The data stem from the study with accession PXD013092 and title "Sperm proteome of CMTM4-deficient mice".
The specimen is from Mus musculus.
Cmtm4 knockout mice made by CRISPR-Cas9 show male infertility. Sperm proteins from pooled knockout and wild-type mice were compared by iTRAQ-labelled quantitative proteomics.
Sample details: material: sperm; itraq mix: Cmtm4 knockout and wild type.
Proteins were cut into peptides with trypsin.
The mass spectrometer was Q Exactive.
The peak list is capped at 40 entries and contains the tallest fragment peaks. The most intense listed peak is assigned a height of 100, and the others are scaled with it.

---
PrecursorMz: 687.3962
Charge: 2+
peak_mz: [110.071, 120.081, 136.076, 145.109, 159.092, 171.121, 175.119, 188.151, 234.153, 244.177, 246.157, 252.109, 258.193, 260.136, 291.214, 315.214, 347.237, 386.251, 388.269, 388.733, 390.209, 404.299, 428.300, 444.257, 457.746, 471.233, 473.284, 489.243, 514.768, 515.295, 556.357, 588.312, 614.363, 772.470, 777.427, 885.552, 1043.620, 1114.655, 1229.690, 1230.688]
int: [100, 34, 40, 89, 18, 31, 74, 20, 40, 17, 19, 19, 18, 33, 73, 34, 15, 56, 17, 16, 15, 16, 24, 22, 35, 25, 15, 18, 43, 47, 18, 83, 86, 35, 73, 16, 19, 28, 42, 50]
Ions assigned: 175.119 -> y_1, 772.470 -> y_7, 885.552 -> y_8, 1043.620 -> y_10, 1114.655 -> y_11, 260.136 -> b_1, 489.243 -> b_4, 471.233 -> b_4-H2O, 145.109 -> intact tag
Candidate peptides:
  [+144.1021]-DAGTITGLNVLR (good, 90%)
Modifications: an iTRAQ 4-plex tag on the N-terminus; Molecular formula: C56[13C]3H104N17[15N]O19; Share of listed intensity explained: 23%; Backbone bonds with an ion: 5 of 11; Stretches of unproven order: G3-T4, T6-L11